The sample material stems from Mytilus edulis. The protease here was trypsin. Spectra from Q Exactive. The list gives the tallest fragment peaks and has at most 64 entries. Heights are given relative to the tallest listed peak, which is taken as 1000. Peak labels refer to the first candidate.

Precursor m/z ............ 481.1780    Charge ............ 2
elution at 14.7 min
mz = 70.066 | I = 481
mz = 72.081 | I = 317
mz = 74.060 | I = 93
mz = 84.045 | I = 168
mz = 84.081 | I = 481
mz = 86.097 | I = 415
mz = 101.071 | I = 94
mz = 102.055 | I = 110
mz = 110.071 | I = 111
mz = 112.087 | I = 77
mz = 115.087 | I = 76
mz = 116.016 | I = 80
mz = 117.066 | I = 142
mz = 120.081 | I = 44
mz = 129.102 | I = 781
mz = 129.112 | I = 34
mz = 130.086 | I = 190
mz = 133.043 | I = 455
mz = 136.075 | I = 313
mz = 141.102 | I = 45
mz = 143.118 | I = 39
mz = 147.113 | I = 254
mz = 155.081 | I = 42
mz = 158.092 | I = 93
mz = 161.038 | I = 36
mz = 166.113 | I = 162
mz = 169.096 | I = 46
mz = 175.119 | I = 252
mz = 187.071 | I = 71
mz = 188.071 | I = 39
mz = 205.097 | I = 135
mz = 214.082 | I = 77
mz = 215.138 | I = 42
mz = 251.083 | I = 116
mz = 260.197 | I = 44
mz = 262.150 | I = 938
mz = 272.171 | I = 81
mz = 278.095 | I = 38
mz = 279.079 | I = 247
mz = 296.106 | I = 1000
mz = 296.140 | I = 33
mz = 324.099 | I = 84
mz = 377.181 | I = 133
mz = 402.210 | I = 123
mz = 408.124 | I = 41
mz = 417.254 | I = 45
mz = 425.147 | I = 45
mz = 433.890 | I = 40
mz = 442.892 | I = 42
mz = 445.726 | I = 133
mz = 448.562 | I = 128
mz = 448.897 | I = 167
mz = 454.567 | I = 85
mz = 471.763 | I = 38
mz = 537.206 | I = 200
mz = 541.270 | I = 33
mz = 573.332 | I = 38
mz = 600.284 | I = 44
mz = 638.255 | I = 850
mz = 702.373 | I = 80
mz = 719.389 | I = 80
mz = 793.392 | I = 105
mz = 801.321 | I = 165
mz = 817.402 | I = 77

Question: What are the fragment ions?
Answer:
a_2 296.11
y_2 262.15
y_5 638.26
a_1 133.04
imm. Y 136.08
y_1 175.12
y_4 537.21
y_6 801.32
y_3 377.18
y_1-NH3 158.09
imm. T 74.06
b_2 324.10
imm. R-NH3 112.09
b_3 425.15
imm. R 129.11

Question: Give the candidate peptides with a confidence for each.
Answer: C(cam)YTC(cam)DSR
Confidence in the match: high, 99%
Not ruled out: n/a

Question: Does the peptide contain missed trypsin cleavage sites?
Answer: None were missed.

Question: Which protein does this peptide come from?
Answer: Protein quiver (MEDL_61904, A0A8S3UVL6), residues 48 to 54.

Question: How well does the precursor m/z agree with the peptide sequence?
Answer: Calculation gives m/z 481.1788, hence an error of -1.6 ppm.

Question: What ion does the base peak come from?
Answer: Peak at m/z 296.106, assigned a_2: the first 2 residues (CY), charge 1+, minus CO.